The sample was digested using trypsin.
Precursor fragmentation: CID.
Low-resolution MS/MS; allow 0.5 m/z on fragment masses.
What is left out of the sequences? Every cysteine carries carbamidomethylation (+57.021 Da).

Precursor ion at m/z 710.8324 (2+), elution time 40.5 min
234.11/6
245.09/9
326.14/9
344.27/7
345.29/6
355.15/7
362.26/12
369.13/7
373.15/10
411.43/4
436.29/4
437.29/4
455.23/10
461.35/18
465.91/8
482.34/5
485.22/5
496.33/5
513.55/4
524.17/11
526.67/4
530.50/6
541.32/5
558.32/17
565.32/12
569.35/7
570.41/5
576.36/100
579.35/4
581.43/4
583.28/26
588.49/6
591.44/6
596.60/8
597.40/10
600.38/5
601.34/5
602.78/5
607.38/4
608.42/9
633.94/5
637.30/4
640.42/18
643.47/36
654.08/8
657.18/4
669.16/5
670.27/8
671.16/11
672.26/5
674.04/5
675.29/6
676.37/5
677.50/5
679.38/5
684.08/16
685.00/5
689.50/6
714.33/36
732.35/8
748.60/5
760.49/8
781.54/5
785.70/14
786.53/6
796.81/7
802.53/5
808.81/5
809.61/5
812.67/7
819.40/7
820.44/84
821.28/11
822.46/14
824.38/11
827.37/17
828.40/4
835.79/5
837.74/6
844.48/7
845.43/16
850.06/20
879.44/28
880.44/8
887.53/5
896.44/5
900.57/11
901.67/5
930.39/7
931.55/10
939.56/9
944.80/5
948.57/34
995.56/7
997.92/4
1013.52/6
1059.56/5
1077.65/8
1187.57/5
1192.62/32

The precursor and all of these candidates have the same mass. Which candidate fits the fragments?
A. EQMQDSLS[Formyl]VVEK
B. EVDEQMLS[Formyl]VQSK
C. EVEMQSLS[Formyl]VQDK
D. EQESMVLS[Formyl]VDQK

B, which is EVDEQMLS[Formyl]VQSK.

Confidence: very likely
Fragment annotation:
m/z 234.11: y2
m/z 326.14: b3-H2O
m/z 362.26: y3
m/z 455.23: b4-H2O
m/z 461.35: y4
m/z 558.32: y5-H2O
m/z 576.36: y5
m/z 583.28: b5-H2O
m/z 601.34: b5
m/z 689.50: y6
m/z 714.33: b6-H2O
m/z 732.35: b6
m/z 802.53: y7-H2O
m/z 820.44: y7
m/z 821.28: y7+i
m/z 827.37: b7-H2O
m/z 845.43: b7
m/z 931.55: y8-NH3
m/z 948.57: y8
m/z 1077.65: y9
m/z 1187.57: b10
m/z 1192.62: y10